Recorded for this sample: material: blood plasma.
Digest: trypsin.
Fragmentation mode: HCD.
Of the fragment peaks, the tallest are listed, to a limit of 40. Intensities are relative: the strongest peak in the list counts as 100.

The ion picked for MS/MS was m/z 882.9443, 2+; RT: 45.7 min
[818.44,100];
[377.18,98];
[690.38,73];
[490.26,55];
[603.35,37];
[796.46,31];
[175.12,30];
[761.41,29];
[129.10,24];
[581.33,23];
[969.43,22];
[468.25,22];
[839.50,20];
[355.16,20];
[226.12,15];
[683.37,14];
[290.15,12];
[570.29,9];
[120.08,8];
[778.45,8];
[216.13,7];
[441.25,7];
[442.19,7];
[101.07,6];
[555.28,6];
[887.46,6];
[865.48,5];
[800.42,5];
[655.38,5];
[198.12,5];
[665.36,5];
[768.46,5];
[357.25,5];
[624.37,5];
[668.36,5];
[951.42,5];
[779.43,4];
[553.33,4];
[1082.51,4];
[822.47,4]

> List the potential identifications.
KSPQELLC(triox)GASLISDR
Confidence: fairly confident

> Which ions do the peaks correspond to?
y1 +R 175.12; y2 +D 290.15; y3 +S 377.18; y4 +I 490.26; y5 +L 603.35; y6 +S 690.38; y7 +A 761.41; y8 +G 818.44; y9 +C(triox) 969.43; y10 +L 1082.51; b2 +KS 216.13; b4 +PQ 441.25; b5 +E 570.29; b6 +L 683.37; b7 +L 796.46; y8-H2O 800.42; y9-H2O 951.42; b2-H2O 198.12; b6-H2O 665.36; b7-H2O 778.45; b7-NH3 779.43; a6 655.38; a7 768.46; int PQ 226.12; int PQE 355.16; int SPQE 442.19; int PQEL 468.25; int PQELL 581.33; Imm-Q 101.07

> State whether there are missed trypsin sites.
n = 1; after K1.

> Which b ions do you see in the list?
b2, b4, b5, b6 and b7.

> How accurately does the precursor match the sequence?
theoretical_mz=882.9435; error=+1.0 ppm.